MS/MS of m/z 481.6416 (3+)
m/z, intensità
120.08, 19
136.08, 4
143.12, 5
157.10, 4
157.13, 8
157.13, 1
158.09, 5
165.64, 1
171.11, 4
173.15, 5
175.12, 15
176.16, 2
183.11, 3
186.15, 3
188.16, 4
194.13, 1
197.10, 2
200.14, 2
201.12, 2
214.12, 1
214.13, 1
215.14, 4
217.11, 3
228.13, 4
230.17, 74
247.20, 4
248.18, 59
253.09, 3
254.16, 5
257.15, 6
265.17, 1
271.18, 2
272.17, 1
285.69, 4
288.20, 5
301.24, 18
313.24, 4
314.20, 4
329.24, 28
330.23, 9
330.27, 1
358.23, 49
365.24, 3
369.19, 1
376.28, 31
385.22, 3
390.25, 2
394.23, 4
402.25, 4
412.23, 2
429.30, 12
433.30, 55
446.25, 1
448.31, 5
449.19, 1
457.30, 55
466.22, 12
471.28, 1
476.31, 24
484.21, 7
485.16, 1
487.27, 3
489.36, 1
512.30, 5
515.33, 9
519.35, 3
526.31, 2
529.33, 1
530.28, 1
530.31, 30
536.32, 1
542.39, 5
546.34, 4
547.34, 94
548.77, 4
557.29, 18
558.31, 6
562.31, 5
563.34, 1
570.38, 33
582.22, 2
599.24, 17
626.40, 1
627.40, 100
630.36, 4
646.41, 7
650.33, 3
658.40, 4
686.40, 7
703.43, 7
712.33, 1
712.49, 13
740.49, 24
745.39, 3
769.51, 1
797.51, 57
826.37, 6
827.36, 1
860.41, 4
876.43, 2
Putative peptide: (+229.16)-QVLGLGVNGK(+229.16) 99%
Mods: a TMT 6/10/11-plex tag on the N-terminus and a TMT 6/10/11-plex tag on K10
Calculated mass: 1441.9022 Da
Error: +0.5 ppm
Matched intensity: 62%
Observed mass: 1441.903 Da
Fragment assignments: 376.28 y1 +K(+229.16) | 433.30 y2 +G | 547.34 y3 +N | 646.41 y4 +V | 703.43 y5 +G | 358.23 b1 +(+229.16)-Q | 457.30 b2 +V | 570.38 b3 +L | 627.40 b4 +G | 740.49 b5 +L | 797.51 b6 +G | 529.33 y3-H2O | 530.31 y3-NH3 | 686.40 y5-NH3 | 330.23 a1 | 429.30 a2 | 542.39 a3 | 712.49 a5 | 769.51 a6 | 143.12 LG-CO internal | 157.10 GV internal | 171.11 LG internal | 214.12 VN internal | 228.13 GLG internal | 230.17 intact tag

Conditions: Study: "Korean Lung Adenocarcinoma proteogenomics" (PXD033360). The biological material was derived from Homo sapiens. The sample: material: lung tissue; clinical group: never-smoker lung adenocarcinoma without EGFR or ALK alteration; extract: tryptic peptides, high-pH reversed-phase fraction, global proteome; fraction: 23. The protease used was trypsin. Instrument and fragmentation method: Q Exactive, HCD.